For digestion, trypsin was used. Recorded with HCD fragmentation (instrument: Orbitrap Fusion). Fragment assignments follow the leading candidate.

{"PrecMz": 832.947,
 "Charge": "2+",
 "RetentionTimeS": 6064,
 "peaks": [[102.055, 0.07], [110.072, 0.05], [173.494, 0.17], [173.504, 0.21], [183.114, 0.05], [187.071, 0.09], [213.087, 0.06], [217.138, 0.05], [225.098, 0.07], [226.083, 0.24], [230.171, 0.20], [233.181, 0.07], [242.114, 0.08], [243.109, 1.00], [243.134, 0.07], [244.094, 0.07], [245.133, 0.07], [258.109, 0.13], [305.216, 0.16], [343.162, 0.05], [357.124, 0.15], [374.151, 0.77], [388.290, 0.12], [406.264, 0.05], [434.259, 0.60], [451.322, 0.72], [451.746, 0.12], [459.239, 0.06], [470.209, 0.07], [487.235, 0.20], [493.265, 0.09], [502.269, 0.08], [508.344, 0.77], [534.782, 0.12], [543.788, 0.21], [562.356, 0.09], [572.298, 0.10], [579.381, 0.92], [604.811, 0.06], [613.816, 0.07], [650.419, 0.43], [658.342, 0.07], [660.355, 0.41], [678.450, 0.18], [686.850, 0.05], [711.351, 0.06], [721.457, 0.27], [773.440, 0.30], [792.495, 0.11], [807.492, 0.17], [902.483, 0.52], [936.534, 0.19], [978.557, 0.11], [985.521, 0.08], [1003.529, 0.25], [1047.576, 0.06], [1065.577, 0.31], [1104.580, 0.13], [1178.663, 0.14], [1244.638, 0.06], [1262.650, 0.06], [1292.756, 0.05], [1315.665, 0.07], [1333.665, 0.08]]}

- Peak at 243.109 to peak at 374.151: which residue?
  They sit 131.042 apart, and that matches methionine (M) (residue mass 131.040).

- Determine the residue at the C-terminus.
  K, that is, lysine.

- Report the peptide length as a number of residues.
  Residues: 11.

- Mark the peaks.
  451.32 is y1 +K[TMTpro], 579.38 is y2 +Q, 678.45 is y3 +V, 807.49 is y4 +E, 936.53 is y5 +E, 1065.58 is y6 +E, 1178.66 is y7 +I, 243.11 is b2 +NQ, 374.15 is b3 +M, 487.24 is b4 +L, 562.36 is y2-NH3, 1047.58 is y6-H2O, 225.10 is b2-H2O, 226.08 is b2-NH3, 357.12 is b3-NH3, 470.21 is b4-NH3, 711.35 is b6-H2O, 459.24 is a4, 217.14 is int ML-CO, 243.13 is int IE, 245.13 is int ML, 102.06 is immonium E, 305.22 is tag ion

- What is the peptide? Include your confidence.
  1. NQMLIEEEVQK[TMTpro] [99%]